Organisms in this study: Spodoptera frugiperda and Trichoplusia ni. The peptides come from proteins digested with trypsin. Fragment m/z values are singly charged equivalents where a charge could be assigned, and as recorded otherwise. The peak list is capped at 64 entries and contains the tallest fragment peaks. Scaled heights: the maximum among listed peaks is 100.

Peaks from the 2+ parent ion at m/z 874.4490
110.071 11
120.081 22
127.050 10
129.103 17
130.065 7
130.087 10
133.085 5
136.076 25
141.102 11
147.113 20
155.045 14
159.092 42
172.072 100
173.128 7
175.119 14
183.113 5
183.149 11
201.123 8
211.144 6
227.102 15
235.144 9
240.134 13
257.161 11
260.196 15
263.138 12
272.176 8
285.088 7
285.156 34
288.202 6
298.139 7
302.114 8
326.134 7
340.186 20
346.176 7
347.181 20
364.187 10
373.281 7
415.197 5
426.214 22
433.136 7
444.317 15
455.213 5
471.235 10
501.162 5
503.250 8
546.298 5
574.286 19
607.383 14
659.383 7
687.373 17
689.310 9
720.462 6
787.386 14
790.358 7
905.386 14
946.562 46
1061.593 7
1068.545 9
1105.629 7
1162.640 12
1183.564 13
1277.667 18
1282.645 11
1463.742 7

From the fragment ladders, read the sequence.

Precursor record: m/z 874.4490 | charge 2+ | neutral mass 1746.883 Da.

y series | from C-terminus | start H2O + H+ (19.018):
y1 147.113: +128.095 = K
y2 260.196: +113.083 = L/I
y3 373.281: +113.085 = L/I
y4 444.317: +71.036 = A
y5 607.383: +163.066 = Y
y6 720.462: +113.079 = L/I
y8 946.562: +226.100 = a gap that may be E + P (this step gives no order)
y9 1061.593: +115.031 = D
y10 1162.640: +101.047 = T
y11 1277.667: +115.027 = D
y12 1463.742: +186.075 = W
The whole peptide (MH+) lies 284.15 above the last y ion, matching a gap that may be Q + R (this step gives no order)

Here is the b series, read from the N-terminus and starting from a proton (1.007):
b2 172.072: +171.065 = a gap that may be G + N (this step gives no order)
b3 285.156: +113.084 = L/I
b4 471.235: +186.079 = W

Together the steps give [gap 171.065]LWDTD[gap 226.100]LYALLK, with each open stretch written as its mass. L = Leu or Ile.

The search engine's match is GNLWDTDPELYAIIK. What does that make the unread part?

GN accounts for the 171.065 gap (calc. 171.064).
PE accounts for the 226.100 gap (calc. 226.095).
Its calculated mass is 1746.883 Da, and the precursor gives 1746.883.

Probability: 99%
Identified fragments:
b2 172.07
y8 946.56
imm W 159.09
b3 285.16
imm Y 136.08
y1 147.11
int(PEL) 340.19
int(PELYA) 574.29
y11 1277.67
int(PELYAI) 687.37
y1-H2O 129.10
y4 444.32
y2 260.20
int(PE) 227.10
b2-NH3 155.05
y5 607.38
y10 1162.64
a3 257.16
y1-NH3 130.09
b4 471.24
int(PELY) 503.25
int(WD) 302.11
y3 373.28
y12 1463.74
y9 1061.59
y6 720.46
int(LWD) 415.20
int(DPEL) 455.21